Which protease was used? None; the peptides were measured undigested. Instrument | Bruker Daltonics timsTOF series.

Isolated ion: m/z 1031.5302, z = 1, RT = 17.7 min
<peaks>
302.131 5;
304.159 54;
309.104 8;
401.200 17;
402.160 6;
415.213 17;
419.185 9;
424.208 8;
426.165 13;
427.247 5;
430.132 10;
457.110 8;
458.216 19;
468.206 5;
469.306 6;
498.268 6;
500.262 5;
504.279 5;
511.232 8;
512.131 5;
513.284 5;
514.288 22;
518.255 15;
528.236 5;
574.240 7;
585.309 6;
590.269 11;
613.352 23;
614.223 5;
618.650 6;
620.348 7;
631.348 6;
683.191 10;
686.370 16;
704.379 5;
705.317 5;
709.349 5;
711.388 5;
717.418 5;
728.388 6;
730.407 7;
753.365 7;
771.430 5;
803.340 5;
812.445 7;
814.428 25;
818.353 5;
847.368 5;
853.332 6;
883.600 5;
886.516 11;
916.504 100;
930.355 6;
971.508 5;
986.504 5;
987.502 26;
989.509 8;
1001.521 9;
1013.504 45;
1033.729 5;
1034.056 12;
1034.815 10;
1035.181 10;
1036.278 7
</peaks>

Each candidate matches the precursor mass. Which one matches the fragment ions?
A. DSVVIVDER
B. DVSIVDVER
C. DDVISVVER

Option A. The matched b and y ions number 11 for A, 8 for B and 3 for C.

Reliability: 0.99
Interpreted peaks: 302.131 -> b(3)+ | 304.159 -> y(2)+ | 401.200 -> b(4)+ | 419.185 -> y(3)+ | 427.247 -> internal VIVD | 514.288 -> b(5)+ | 518.255 -> y(4)+ | 613.352 -> b(6)+ | 631.348 -> y(5)+ | 728.388 -> b(7)+ | 730.407 -> y(6)+ | 812.445 -> y(7)-NH3+ | 916.504 -> y(8)+ | 1013.504 -> prec-H2O+